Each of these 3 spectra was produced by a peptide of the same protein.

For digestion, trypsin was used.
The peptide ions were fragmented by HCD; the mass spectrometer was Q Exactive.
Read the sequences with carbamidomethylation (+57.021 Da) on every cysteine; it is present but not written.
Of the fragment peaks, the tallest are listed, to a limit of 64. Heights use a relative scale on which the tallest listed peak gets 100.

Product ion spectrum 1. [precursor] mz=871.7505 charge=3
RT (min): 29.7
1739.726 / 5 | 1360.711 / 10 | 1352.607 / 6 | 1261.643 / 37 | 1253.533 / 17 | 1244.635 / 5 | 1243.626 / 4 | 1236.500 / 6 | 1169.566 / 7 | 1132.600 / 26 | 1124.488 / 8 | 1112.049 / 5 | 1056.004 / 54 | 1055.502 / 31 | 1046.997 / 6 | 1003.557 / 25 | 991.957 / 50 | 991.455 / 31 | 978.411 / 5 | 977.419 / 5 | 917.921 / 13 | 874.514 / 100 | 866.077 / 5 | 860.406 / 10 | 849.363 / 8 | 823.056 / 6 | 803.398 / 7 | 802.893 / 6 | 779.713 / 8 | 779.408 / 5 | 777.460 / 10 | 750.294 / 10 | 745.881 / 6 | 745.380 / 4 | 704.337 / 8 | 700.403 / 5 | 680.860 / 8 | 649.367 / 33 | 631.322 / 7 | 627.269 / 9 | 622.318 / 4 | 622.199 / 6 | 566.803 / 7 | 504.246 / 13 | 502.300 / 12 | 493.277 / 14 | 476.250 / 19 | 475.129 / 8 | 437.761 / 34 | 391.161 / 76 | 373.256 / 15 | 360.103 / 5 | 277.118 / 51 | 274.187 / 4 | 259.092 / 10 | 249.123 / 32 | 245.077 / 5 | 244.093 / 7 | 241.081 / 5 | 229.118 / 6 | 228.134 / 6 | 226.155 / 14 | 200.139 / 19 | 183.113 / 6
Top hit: FENIKFDDDEVEEEPKFEVVR (0.99)
Identified fragments: 874.514 y7, 391.161 b3, 1056.004 y17^2 M+1, 277.118 b2, 991.957 y16^2 M+1, 1261.643 y10, 437.761 y7^2, 649.367 y5, 249.123 a2, 1055.502 y17^2, 991.455 y16^2, 1132.600 y9, 1003.557 y8, 200.139 internal NI-CO, 476.250 a4, 1253.533 b10, 373.256 y3, 226.155 internal PK, 493.277 y8-H2O^2, 917.921 y15^2, 504.246 b4, 502.300 y4, 259.092 internal EE, 1360.711 y11, 860.406 y14^2, 777.460 y6, 627.269 b10^2, 680.860 y11^2, 475.129 internal DDDE, 1124.488 b9, 779.713 y19^3, 566.803 y9^2, 244.093 internal EN, 803.398 y13^2 M+1, 631.322 y10^2, 1236.500 b10-NH3, 228.134 internal NI, 745.881 y12^2 M+1, 802.893 y13^2, 1046.997 y17-NH3^2, 1352.607 b11, 229.118 internal EV, 700.403 internal PKFEVV, 241.081 internal EE-H2O, 866.077 precursor-NH3^3, 1244.635 y10-H2O M+1, 779.408 b6, 245.077 internal DE, 1739.726 b14, 1112.049 y18^2, 360.103 internal DDE, 745.380 y12^2, 1243.626 y10-H2O, 622.318 y10-H2O^2, 274.187 y2

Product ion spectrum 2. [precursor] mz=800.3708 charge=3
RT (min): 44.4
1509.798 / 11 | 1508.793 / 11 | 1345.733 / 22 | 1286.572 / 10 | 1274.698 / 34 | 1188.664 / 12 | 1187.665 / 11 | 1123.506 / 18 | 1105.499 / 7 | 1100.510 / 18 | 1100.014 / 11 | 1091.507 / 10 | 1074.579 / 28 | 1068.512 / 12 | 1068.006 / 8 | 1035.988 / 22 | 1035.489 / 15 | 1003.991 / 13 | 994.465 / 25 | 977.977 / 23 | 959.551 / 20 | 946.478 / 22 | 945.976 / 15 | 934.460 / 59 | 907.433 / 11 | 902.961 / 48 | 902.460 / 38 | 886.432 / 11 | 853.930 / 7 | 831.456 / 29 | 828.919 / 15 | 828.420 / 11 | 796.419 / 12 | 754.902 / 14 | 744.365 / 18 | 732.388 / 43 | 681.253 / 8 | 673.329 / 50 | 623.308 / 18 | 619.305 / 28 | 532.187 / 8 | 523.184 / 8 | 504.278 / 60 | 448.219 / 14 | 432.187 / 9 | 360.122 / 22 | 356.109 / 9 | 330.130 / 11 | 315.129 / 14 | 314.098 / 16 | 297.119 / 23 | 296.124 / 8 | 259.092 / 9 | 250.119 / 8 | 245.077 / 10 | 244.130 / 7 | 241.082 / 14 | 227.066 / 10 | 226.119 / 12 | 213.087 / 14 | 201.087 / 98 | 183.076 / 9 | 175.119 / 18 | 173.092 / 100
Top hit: AEEDSPDM[Oxidation]YASIDKVIDSLER (0.99)
Identified fragments: 173.092 a2, 201.087 b2, 504.278 y4, 934.460 y16^2, 902.961 y16-CH4SO^2 M+1, 732.388 y6, 902.460 y16-CH4SO^2, 1274.698 y11, 831.456 y7, 1074.579 y9, 619.305 y5, 977.977 y17^2, 1345.733 y12, 1035.988 y18^2 M+1, 946.478 y17-CH4SO^2 M+1, 360.122 internal PDM[Oxidation], 959.551 y8, 175.119 y1, 1100.510 y19^2 M+1, 828.919 y14^2 M+1, 945.976 y17-CH4SO^2, 1035.489 y18^2, 754.902 y13^2, 241.082 internal EE-H2O, 213.087 internal PD, 796.419 y14-CH4SO^2, 1068.512 y19-CH4SO^2 M+1, 1188.664 y10 M+1, 828.420 y14^2, 1509.798 y13 M+1, 1100.014 y19^2, 1508.793 y13, 330.130 b3, 1187.665 y10, 227.066 internal ED-H2O, 245.077 internal ED, 1091.507 y19-NH3^2, 183.076 b2-H2O, 259.092 internal EE, 532.187 b5, 1068.006 y19-CH4SO^2, 681.253 internal PDM[Oxidation]YAS, 523.184 internal PDM[Oxidation]Y, 244.130 y4-NH3^2

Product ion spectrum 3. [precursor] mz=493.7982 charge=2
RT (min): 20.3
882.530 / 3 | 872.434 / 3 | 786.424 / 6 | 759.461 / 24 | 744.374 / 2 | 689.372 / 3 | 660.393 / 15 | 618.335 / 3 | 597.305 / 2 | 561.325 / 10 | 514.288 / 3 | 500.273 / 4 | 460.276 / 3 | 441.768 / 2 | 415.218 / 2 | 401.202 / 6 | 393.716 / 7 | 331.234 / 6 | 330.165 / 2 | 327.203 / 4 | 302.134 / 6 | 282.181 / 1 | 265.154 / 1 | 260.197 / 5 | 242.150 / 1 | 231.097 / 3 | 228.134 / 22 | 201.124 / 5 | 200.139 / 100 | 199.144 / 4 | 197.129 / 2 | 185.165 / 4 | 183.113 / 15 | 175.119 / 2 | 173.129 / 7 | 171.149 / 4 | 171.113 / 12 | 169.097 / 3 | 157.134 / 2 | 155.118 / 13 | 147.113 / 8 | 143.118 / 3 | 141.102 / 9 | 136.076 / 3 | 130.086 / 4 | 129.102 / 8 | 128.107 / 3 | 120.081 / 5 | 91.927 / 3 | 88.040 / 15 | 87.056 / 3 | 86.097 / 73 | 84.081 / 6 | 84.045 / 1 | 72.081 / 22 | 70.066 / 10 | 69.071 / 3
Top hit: NIVVTEALK (0.99)
Identified fragments: 200.139 a2, 86.097 imm. L/I, 759.461 y7, 72.081 imm. V, 228.134 b2, 183.113 internal VT-H2O, 660.393 y6, 561.325 y5, 147.113 y1, 129.102 y1-H2O, 173.129 internal VT-CO, 331.234 y3, 401.202 internal VTEA, 84.081 imm. K-NH3, 302.134 internal TEA, 201.124 internal VT, 260.197 y2, 327.203 b3, 199.144 internal VV, 130.086 y1-NH3, 171.149 internal VV-CO, 460.276 y4, 87.056 a1, 231.097 internal TE, 330.165 internal VTE, 415.218 internal TEAL, 84.045 imm. E-H2O

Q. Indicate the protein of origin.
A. Ribosome hibernation promoting factor (hpf, A3DJE4, Acetivibrio thermocellus).

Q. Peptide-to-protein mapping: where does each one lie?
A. NIVVTEALK (9-17), AEEDSPDMYASIDKVIDSLER (63-83), FENIKFDDDEVEEEPKFEVVR (103-123).

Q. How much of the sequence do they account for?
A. Residues covered: 51; residues in the protein: 177; coverage: 29%.